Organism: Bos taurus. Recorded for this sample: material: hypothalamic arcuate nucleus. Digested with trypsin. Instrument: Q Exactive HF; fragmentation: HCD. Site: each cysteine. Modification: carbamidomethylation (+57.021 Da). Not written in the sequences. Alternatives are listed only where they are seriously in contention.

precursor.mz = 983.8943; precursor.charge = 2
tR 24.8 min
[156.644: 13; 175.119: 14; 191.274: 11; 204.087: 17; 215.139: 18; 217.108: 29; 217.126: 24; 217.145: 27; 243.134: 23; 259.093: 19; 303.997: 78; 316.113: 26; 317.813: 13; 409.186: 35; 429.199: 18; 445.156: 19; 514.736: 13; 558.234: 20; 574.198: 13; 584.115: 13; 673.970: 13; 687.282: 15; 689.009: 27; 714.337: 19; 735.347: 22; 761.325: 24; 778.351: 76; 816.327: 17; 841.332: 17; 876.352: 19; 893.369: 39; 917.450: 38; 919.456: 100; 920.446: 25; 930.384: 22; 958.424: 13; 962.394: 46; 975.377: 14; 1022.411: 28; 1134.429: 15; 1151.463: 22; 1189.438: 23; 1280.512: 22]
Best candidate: LEGEEEEEEDPDR(cit)SM(ox)R 85%
Modified residues: citrullination on R13 and oxidation on M15
Explained intensity: 47%
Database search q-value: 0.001
Protein match: Chromogranin-A (CHGA, P05059)
Location: 350-365
Precursor neutral mass: 1965.774 Da
Residues the ladder does not order: L1-E2, G3-E4, P11-R13, S14-M15
Annotated peaks: 175.12 y1, 215.14 a2, 243.13 b2, 259.09 EE internal, 316.11 EGE internal, 409.19 y3, 429.20 b4, 445.16 EGEE internal, 558.23 b5, 687.28 b6, 761.33 y6-NH3, 778.35 y6, 816.33 b7, 876.35 y7-NH3, 893.37 y7, 958.42 y8-CH4SO, 975.38 parent-NH3^2+, 1022.41 y8, 1134.43 y9-NH3, 1151.46 y9, 1189.44 b10, 1280.51 y10